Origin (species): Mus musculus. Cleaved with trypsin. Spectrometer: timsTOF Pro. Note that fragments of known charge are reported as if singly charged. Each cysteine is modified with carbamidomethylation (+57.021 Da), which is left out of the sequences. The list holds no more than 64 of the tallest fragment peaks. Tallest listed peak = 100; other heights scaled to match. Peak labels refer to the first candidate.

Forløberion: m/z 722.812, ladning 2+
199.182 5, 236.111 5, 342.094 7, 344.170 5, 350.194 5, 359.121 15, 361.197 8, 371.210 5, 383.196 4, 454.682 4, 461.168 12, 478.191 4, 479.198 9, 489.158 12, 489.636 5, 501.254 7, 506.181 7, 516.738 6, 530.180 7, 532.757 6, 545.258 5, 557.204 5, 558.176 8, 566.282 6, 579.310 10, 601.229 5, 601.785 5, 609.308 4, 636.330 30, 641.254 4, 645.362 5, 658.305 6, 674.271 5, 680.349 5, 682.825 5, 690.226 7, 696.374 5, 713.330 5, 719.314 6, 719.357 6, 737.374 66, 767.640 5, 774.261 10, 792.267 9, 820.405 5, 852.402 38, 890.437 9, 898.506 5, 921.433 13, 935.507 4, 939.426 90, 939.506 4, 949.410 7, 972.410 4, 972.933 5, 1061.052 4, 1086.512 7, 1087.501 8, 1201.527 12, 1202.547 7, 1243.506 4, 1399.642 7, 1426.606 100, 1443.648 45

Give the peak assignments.
361.197 = y2, 579.310 = y4, 636.330 = y5, 737.374 = y6, 852.402 = y7, 939.426 = y8, 1086.512 = y9, 1201.527 = y10, 359.121 = b3, 506.181 = b4, 344.170 = y2-NH3, 719.357 = y6-H2O, 921.433 = y8-H2O, 342.094 = b3-NH3, 489.158 = b4-NH3, 690.226 = b6-H2O, 792.267 = b7-NH3, 478.191 = a4

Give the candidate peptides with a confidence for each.
QDDFSDTGAFWR
Confidence: 99%

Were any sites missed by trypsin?
It has none.